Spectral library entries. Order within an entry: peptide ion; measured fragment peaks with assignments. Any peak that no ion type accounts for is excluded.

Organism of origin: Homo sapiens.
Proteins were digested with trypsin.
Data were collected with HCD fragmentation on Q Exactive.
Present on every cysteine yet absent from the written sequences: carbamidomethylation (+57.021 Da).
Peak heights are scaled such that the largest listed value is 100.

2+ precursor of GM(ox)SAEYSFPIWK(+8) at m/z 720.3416
"120.081","50" Imm-F
"136.076","26" Imm-Y
"137.116","14" y1-H2O
"141.067","24" b2-CH4SO
"155.128","26" y1
"159.092","37" Imm-W
"205.065","44" b2
"274.085","24" b3-H2O
"292.096","23" b3
"341.206","58" y2
"551.344","100" y4
"698.405","19" y5
"785.438","33" y6
"948.499","42" y7
"1235.598","24" y10
Confidence: 99%

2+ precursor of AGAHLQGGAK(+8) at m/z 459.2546
"110.072","70" Imm-H
"129.066","28" b2
"137.116","67" y1-H2O
"155.128","56" y1
"251.151","13" int(HL)
"309.167","34" a4
"314.149","15" int(QGGA)
"337.163","34" b4
"340.208","29" y4
"359.709","100" y7++
"395.227","19" y8++
"423.739","34" y9++
"450.250","37" b5
"451.241","25" y5-NH3
"468.266","22" y5
"581.351","66" y6
"692.344","15" b8
"718.404","22" y7
Confidence: 99%

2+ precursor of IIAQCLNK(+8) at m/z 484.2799
"101.072","3" Imm-Q
"133.044","3" Imm-C(cam)
"137.117","12" y1-H2O
"155.127","5" y1
"185.131","3" int(IA)
"199.181","100" a2
"200.103","10" int(AQ)
"227.176","19" b2
"246.128","6" int(CL-CO)
"252.144","3" y2-NH3
"269.171","17" y2
"274.122","4" int(CL)
"360.134","24" int(AQC)
"382.255","8" y3
"388.166","4" int(CLN)
"473.218","7" int(IAQC)
"542.286","24" y4
"653.320","7" y5-NH3
"670.340","8" y5
"724.350","5" y6-NH3
"741.381","87" y6
"854.468","19" y7
Confidence: 99%

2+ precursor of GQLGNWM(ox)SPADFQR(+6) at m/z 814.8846
"120.081","21" Imm-F
"169.061","22" b2-NH3
"181.140","34" y1
"186.088","88" b2
"285.158","24" int(LGN)
"299.170","19" b3
"453.211","24" b5-NH3
"456.267","80" y3
"739.383","100" y6
"826.418","83" y7
"973.437","35" y8
"1095.527","22" y9-CH4SO
"1159.522","26" y9
"1330.607","23" y11
"1331.610","26" y11 isotope
Confidence: 99%